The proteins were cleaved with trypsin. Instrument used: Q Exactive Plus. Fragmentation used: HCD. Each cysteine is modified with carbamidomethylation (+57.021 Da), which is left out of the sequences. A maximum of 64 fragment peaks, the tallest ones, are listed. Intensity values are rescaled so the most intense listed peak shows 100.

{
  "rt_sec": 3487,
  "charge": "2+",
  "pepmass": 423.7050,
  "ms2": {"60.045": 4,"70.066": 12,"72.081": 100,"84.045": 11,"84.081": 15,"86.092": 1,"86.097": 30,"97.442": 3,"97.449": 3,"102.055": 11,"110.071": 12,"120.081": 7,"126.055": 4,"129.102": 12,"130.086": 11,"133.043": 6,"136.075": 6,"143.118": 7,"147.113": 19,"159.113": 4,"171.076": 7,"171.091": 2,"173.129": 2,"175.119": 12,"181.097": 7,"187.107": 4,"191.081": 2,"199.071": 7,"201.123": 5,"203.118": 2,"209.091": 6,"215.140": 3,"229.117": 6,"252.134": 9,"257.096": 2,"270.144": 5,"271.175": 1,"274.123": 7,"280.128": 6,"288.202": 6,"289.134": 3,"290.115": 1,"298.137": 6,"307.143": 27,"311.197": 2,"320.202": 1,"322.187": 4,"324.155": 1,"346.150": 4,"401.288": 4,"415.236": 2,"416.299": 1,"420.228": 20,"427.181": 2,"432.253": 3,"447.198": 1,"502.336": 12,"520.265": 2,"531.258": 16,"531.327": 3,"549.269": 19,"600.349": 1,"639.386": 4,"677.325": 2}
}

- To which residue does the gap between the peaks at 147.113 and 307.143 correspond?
  A residue mass of 160.031, that of cysteine (C) with carbamidomethylation, matches the observed gap of 160.030.

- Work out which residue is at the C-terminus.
  Lysine [K].

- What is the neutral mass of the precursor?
  The m/z less the proton mass (1.00728), all multiplied by 2, is 845.395 Da.

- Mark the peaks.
  147.113 = y1 +K | 307.143 = y2 +C | 420.228 = y3 +L | 549.269 = y4 +E | 199.071 = b2 +[-17.0265]-QS | 298.137 = b3 +V | 427.181 = b4 +E | 129.102 = y1-H2O | 130.086 = y1-NH3 | 289.134 = y2-H2O | 290.115 = y2-NH3 | 531.258 = y4-H2O | 280.128 = b3-H2O | 84.045 = a1 | 171.076 = a2 | 270.144 = a3 | 159.113 = internal SV-CO | 187.107 = internal SV | 201.123 = internal VE-CO | 229.117 = internal VE | 274.123 = internal LC | 60.045 = immonium S | 72.081 = immonium V | 84.081 = immonium K-NH3 | 86.097 = immonium L/I | 102.055 = immonium E | 133.043 = immonium C(cam)

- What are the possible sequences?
  [-17.0265]-QSVELCK
Match probability: 99%

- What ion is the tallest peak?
  m/z 72.081 is identified as immonium V, representing the immonium ion of valine.

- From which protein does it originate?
  Clathrin heavy chain 1 (Cltc, Q68FD5), residues 1523 to 1529 (shared; other genes: 1).

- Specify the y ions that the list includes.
  y1, y2, y3 and y4.